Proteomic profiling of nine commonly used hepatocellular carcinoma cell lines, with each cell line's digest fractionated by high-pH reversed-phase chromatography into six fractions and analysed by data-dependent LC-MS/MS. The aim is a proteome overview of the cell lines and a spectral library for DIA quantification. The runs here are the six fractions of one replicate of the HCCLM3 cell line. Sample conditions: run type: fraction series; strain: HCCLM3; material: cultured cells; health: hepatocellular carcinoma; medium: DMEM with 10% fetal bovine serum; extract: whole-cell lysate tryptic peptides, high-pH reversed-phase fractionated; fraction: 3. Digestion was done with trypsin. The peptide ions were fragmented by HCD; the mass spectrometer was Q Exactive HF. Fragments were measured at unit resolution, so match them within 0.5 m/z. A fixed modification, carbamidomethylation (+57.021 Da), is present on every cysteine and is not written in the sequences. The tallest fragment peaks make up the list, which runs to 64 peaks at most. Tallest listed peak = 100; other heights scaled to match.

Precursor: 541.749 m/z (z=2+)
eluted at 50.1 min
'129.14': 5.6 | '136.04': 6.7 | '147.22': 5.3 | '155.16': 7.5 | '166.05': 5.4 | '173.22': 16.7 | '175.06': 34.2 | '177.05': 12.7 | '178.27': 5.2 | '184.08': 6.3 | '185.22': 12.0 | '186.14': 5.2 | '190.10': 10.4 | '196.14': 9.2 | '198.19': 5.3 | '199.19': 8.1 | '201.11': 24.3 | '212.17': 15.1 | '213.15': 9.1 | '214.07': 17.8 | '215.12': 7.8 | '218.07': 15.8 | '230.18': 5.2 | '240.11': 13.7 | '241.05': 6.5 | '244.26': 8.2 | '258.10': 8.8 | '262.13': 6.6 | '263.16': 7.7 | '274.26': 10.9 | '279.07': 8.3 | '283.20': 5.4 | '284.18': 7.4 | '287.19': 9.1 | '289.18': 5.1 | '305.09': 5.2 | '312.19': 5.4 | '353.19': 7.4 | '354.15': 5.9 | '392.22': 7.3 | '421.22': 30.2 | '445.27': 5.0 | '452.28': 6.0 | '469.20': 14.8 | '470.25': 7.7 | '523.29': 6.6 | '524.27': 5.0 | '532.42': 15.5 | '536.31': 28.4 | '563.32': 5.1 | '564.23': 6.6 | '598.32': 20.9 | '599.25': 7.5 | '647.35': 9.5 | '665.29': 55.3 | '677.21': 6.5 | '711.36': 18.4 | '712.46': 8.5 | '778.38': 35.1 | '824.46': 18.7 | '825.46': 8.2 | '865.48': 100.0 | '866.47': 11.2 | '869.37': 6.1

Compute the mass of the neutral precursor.
1081.483 Da [(m/z − 1.00728) × 2].

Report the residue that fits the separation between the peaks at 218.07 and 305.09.
The spacing comes out at 87.02. That corresponds to serine (S), residue mass 87.03.

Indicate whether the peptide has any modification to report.
Nope.

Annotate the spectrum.
175.06 -> y1, 190.10 -> a2, 218.07 -> b2, 274.26 -> y2, 287.19 -> b3-18, 305.09 -> b3, 421.22 -> y3, 536.31 -> y4, 647.35 -> y5-18, 665.29 -> y5, 778.38 -> y6, 865.48 -> y7, 866.47 -> y7 isotope

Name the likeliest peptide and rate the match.
GCSLEDFVR - 0.99

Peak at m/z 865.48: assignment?
That peak, m/z 865.48, is y7: the last 7 residues (SLEDFVR), charge 1+.